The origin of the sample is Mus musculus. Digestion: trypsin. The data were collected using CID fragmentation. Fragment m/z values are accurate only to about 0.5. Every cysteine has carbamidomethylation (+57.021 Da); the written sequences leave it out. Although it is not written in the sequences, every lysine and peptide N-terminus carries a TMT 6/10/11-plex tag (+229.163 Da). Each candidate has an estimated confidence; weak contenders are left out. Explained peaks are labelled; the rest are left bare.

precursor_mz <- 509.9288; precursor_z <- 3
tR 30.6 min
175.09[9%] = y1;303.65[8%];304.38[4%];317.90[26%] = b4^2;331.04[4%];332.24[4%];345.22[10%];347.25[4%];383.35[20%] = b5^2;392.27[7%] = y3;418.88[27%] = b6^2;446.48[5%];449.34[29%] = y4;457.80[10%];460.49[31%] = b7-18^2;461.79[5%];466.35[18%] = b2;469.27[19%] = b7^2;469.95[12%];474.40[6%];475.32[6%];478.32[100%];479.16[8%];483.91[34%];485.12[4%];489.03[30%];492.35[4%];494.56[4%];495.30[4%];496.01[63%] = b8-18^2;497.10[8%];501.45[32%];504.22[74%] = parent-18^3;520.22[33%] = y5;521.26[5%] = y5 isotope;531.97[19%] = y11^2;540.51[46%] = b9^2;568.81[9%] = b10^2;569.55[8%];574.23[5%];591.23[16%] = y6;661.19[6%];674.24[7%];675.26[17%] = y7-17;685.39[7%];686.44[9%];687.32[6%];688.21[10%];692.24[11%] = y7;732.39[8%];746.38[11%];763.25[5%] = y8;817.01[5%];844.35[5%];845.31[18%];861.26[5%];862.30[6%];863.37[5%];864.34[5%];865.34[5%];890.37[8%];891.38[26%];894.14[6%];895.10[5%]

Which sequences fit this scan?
{"VHPAMATAAGGCR": "99%"}

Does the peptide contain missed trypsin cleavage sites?
Missed cleavages: none.

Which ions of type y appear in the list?
y1, y3, y4, y5, y6, y7, y8 and y11.